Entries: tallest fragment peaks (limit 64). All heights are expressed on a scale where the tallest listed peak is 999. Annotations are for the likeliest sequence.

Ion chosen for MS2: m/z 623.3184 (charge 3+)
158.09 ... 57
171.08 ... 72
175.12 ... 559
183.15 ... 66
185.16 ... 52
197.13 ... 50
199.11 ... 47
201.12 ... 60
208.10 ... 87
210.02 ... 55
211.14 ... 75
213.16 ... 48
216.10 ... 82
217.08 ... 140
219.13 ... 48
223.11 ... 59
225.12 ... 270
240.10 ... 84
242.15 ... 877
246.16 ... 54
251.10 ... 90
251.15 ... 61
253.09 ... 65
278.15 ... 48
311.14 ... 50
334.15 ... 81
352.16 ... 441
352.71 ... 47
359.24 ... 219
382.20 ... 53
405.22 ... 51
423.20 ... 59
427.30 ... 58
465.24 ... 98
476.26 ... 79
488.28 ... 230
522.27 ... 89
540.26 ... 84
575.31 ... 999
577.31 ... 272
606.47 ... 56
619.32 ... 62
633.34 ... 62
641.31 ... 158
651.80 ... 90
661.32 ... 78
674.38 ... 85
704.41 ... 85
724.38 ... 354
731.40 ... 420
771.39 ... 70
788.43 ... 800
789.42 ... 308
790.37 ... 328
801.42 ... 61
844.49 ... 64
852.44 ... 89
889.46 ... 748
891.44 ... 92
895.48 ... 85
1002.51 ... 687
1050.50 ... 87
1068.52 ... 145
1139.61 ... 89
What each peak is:
175.12 y1 +R
246.16 y2 +A
359.24 y3 +L
488.28 y4 +E
575.31 y5 +S
674.38 y6 +V
731.40 y7 +G
788.43 y8 +G
352.16 b3 +VDH
465.24 b4 +I
522.27 b5 +G
619.32 b6 +P
158.09 y1-NH3
334.15 b3-H2O
801.42 b8-H2O
216.10 TGG internal
405.22 HIGP internal
423.20 DHIG internal
What it could be:
* VDHIGPLSC[Carbamidomethyl]TGGVSELAR	99%
Molecular formula: C78H130N24O27S
Precursor mass error: +4.1 ppm
Share of listed intensity explained: 40%
Cleavages seen: 12 of 17
Observed mass: 1866.933 Da
Stretches of unproven order: V1-H3, L7-T10

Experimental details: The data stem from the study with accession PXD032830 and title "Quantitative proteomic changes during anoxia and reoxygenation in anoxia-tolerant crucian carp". The study asks how the proteome of the anoxia-tolerant crucian carp responds to anoxia and reoxygenation. Brain, heart and liver from fish kept in normoxia, five days of anoxia, or five days of anoxia plus one day of reoxygenation (six fish per group) were analysed by label-free proteomics. Experimental condition: organism: Carassius carassius. Digested with trypsin. What were the spectra measured on? Q Exactive.